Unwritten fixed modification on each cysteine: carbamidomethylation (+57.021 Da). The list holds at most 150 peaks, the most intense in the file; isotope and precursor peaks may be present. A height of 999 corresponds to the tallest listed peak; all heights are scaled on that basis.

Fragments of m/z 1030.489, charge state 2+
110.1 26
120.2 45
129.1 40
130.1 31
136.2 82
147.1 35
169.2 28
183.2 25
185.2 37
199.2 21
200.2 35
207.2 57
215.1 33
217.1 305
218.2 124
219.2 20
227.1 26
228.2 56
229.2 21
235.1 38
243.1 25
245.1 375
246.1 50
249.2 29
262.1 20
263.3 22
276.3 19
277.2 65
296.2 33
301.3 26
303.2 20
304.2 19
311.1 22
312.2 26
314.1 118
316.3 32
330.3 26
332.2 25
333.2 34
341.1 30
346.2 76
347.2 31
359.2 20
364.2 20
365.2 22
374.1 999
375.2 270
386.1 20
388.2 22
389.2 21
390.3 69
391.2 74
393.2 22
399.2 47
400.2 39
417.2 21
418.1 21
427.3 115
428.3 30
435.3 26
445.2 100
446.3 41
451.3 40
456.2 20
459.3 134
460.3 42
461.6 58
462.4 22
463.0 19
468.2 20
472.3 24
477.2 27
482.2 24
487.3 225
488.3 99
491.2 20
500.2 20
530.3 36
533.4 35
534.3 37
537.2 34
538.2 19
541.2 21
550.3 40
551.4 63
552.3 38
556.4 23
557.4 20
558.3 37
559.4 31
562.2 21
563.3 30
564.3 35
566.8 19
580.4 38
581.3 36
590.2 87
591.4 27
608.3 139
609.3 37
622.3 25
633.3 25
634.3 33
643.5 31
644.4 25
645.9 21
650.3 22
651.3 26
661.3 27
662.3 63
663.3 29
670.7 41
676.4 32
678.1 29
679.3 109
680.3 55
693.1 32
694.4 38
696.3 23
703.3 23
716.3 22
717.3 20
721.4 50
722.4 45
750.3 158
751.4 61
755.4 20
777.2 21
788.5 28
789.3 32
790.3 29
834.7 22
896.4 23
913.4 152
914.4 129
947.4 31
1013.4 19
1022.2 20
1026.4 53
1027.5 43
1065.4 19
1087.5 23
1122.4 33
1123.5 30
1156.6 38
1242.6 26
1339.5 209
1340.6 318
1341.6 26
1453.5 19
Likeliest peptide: YAPFEIPSEIYAQW(diox)DAK
Certainty: good
Chemical formula: C97H134N20O30 | Calculated mass: 2058.9575 Da | Matched intensity: 26% | Backbone bonds with an ion: 12 of 16 | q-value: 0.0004 | Residues whose order the peaks leave open: Y1-A2, F4-E5, S8-E9, D15-A16
What each peak is: imm F = 120.2; y1-18 = 129.1; y1 = 147.1; y2-18 = 200.2; a2 = 207.2; b2-18 = 217.1; b2 = 235.1; b3-18 = 314.1; b3 = 332.2; y3 = 333.2; a4 = 451.3; y4 = 551.4; b5-18 = 590.2; b5 = 608.3; b5 isotope = 609.3; y5-17 = 662.3; y5-17 isotope = 663.3; y5 = 679.3; y5 isotope = 680.3; b6-18 = 703.3; b6 = 721.4; y6 = 750.3; y6 isotope = 751.4; y7-17 = 896.4; y7 = 913.4; y8 = 1026.4; y8 isotope = 1027.5; y10 = 1242.6; y11 = 1339.5

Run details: The sample is from Salmonella phage SPN3US. Sample details: material: cells; medium: M9CA medium with glucose. The peptides result from digestion with trypsin. Which instrument? Orbitrap Fusion Lumos. MS2 resolution: low (0.5 m/z tolerance).